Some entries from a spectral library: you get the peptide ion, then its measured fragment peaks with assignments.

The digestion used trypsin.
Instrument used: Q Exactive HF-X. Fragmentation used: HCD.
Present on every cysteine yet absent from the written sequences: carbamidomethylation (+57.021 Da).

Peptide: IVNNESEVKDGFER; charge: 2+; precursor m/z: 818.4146
[139.024, 10.9]
[141.019, 3.4]
[143.120, 10.1]
[171.116, 10.8]
[175.121, 17.5] y1
[185.168, 43.4] a2
[201.101, 3.6] int NN-CO
[213.163, 25.4] b2
[214.122, 4.5] int VN
[217.029, 4.3]
[229.097, 11.3] int NN
[242.154, 3.4]
[300.954, 4.3]
[304.165, 4.9] y2
[327.207, 12.9] b3
[358.141, 10.4] int NNE
[363.191, 3.3]
[385.094, 65.0]
[387.092, 100.0]
[389.092, 25.8]
[441.252, 4.8] b4
[457.208, 6.0] int VNNE
[508.259, 44.8] y4
[515.289, 6.1]
[517.296, 6.1]
[533.768, 3.1] y9 2+
[553.270, 3.2] b5-NH3
[570.298, 11.6] b5
[623.288, 25.4] y5
[655.310, 14.0] y11 2+
[673.286, 3.3]
[695.314, 4.2]
[703.331, 5.4] y12-H2O 2+
[703.826, 16.9] y12-NH3 2+
[712.336, 75.2] y12 2+
[751.385, 24.7] y6
[753.360, 5.4] y13-NH3 2+
[758.362, 3.7]
[761.870, 32.1] y13 2+
[767.353, 9.7]
[769.350, 3.9] b7-NH3
[786.374, 3.9] b7
[792.416, 5.0]
[793.423, 6.5]
[800.896, 4.7]
[809.414, 13.3] parent-H2O 2+
[809.905, 28.6] parent-NH3 2+
[850.453, 18.7] y7
[979.498, 12.5] y8
[1007.536, 4.0]
[1066.532, 44.9] y9
[1077.561, 4.3]
[1078.571, 6.0]
[1121.578, 3.4]
[1128.571, 10.6] b10
[1195.578, 12.8] y10
[1246.681, 10.5]
[1247.684, 25.7]
[1248.685, 52.8]
[1250.693, 35.4]
[1292.593, 3.0] y11-NH3
[1309.619, 13.9] y11
[1406.638, 7.5] y12-NH3
[1423.664, 20.0] y12
Match probability: 99%